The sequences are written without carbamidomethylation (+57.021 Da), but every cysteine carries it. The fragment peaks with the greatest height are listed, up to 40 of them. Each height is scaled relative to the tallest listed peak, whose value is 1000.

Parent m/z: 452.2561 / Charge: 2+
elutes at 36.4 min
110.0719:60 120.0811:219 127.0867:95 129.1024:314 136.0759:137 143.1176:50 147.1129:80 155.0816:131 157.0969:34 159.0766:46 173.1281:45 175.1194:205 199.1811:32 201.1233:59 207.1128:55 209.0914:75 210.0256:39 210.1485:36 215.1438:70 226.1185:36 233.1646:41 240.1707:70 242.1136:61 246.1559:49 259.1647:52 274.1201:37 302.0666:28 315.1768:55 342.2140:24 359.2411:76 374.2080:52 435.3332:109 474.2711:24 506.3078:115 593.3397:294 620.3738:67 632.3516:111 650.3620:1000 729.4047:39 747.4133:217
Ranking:
1. GVPGSFLAR: very high
Formula: C41H66N12O11
Backbone bonds with an ion: 7 of 8
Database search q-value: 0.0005
From protein: Tyrosine-protein phosphatase non-receptor type 6 (Ptpn6, P29351)
Stretches of unproven order: G1-V2
Peak assignments: y1 = 175.1194 | y2 = 246.1559 | y3 = 359.2411 | y4 = 506.3078 | y5 = 593.3397 | y6 = 650.3620 | y7 = 747.4133 | y7 2+ = 374.2080 | b2 = 157.0969 | y3-NH3 = 342.2140 | y6-H2O = 632.3516 | a2 = 129.1024 | internal-PG-CO = 127.0867 | internal-PG = 155.0816 | internal-PGS = 242.1136 | immonium F = 120.0811

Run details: Sampled organism(s): Mus musculus. Splenic dendritic cells (Flt3-L expanded) lysed; reduced (TCEP), alkylated (iodoacetamide), digested with Lys-C, trypsin and Glu-C; C18 desalted. Easy nLC 1000, 120 min gradient, Q Exactive HF positive DDA top15 HCD; technical duplicates. Digested with trypsin. The instrument used was Q Exactive HF.